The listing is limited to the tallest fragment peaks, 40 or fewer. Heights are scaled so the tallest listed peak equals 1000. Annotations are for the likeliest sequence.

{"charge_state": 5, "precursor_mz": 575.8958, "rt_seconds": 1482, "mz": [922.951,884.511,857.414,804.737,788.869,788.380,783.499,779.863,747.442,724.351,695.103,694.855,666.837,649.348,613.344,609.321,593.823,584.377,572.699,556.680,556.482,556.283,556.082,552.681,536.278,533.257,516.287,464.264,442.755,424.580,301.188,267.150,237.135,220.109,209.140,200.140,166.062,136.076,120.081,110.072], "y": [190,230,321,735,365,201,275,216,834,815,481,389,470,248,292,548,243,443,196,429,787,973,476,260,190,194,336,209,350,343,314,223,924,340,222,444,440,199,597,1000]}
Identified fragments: 110.072 Imm-H, 120.081 Imm-F, 136.076 Imm-Y, 209.140 a2, 237.135 b2, 301.188 y3, 442.755 y8++, 464.264 b4, 516.287 y9++, 556.082 y24^5, 556.283 y24^5 M+1, 556.482 y24^5 M+2, 556.680 y24^5 M+3, 584.377 y6, 593.823 b10++, 609.321 y11++, 666.837 y12++, 724.351 y13++, 747.442 y7, 779.863 y14-H2O++, 788.380 b20+++, 788.869 y14++, 804.737 y21+++, 884.511 y8, 922.951 b16++
Peptide: VHNLPERPKDIEDDGEFHYAVLGPK (0.99)
Calculated monoisotopic mass: 2874.4301 Da
Precursor mass error: +4.4 ppm
Explained intensity: 72%
Cleavages seen: 14 of 24
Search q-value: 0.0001
From protein: DUF499 domain-containing protein (GFC01_12375, A0A6N7ISI3)
Position in protein: 579-603
Order not fixed by the main ion series: N3-L4, P5-D10, G15-E16, V21-L22, G23-K25

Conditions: Origin (species): Desulfofundulus sp. TPOSR. Sample details: strain: TPOSR (DSM 110707); genome: GCF_011393055.1; material: cells; treatment: lactate (20 mM) as electron donor; time: mid-exponential phase. For digestion, trypsin was used. Spectra were recorded on Orbitrap Exploris 480 using HCD fragmentation.